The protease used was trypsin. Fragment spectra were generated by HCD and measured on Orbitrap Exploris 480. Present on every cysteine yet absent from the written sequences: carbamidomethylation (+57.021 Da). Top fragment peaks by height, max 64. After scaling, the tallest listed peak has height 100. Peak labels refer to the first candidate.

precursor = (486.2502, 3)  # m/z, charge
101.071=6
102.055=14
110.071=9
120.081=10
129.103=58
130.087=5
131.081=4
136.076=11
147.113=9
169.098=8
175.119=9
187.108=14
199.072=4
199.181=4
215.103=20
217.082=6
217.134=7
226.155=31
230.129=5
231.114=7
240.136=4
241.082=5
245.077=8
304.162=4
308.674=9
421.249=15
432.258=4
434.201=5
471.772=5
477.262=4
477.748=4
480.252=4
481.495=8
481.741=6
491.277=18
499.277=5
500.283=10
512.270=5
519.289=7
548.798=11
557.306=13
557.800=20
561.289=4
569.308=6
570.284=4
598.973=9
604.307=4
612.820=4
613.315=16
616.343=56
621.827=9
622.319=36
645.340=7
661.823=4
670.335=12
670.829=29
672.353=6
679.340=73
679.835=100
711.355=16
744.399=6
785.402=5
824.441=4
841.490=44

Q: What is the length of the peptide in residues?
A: The peptide is 14 residues long.

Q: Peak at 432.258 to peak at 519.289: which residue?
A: Difference 87.031, in line with serine (S) (residue mass 87.032).

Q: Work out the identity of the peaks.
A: 102.055 immonium E, 175.119 y1, 187.108 a2, 215.103 b2, 217.082 internal-DE-CO, 226.155 internal-PK, 245.077 internal-DE, 308.674 y6++, 421.249 y8++, 432.258 y4, 471.772 y9++, 480.252 prec-H2O+++, 491.277 y10-H2O++, 500.283 y10++, 519.289 y5, 557.306 y11++, 604.307 b12-H2O++, 612.820 y12-H2O++, 616.343 y6, 621.827 y12++, 670.335 y13-H2O++, 670.829 y13-NH3++, 679.340 y13++, 679.835 y13++ 13C, 841.490 y8

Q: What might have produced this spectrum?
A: VDENGTPKPSSLGR, 99%

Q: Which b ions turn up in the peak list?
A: b2.

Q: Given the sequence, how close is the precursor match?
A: Calculated m/z 486.2512 implies an error of -2.1 ppm.

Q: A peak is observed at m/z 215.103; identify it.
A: The ion b2 gives the peak at m/z 215.103; it corresponds to the first 2 residues (VD), charge 1+.

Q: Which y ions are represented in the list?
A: y1, y4, y5, y6, y8, y9, y10, y11, y12 and y13.